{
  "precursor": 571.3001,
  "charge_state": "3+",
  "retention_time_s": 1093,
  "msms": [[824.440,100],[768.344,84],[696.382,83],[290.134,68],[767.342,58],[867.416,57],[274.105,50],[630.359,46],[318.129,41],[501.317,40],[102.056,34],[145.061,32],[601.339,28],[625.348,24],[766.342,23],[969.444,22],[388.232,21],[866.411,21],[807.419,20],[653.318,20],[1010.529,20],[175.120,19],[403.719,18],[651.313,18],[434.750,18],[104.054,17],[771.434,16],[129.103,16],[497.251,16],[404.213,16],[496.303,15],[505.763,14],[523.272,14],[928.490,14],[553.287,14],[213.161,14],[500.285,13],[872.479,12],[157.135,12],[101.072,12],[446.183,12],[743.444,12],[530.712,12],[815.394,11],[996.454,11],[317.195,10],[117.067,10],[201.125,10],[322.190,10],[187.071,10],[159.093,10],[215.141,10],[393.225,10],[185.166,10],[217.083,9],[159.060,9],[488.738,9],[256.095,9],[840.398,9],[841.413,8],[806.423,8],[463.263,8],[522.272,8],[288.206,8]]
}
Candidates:
- GRNPQTGEEIEIAAAR, fairly high
PTMs: none
Chemical formula: C70H118N24O26
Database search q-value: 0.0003
From protein: DNA-binding protein HU-beta (SAMN02745218_00096, A0A1M4SEF2)
Protein positions: 60-75
Order not shown by the fragments: G1-Q5, T6-E8
Ion assignments:
101.072,imm(Q)
102.056,imm(E)
175.120,y(1)
317.195,y(3)
388.232,y(4)
501.317,y(5)
553.287,b(5)
630.359,y(6)
743.444,y(7)
840.398,b(8)
969.444,b(9)
Likely co-fragmented peptide: SGEVDEEAFR, 2+, precursor 569.75. Ions: b(2) 145.061, b(3) 274.105, y(2) 322.190, y(3) 393.225, y(4) 522.272, y(5) 651.313, y(6) 766.342

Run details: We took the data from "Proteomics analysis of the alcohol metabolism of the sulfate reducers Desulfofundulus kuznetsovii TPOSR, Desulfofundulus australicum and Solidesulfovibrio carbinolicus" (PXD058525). Sample details: material: cells; genotype: wild type; treatment: electron donor: methanol; dose: 20 mM; medium: sulfate basal medium with cobalt and vitamin B12; time: mid-exponential phase. Digestion was done with trypsin. Spectra were recorded on Orbitrap Exploris 480 using HCD fragmentation.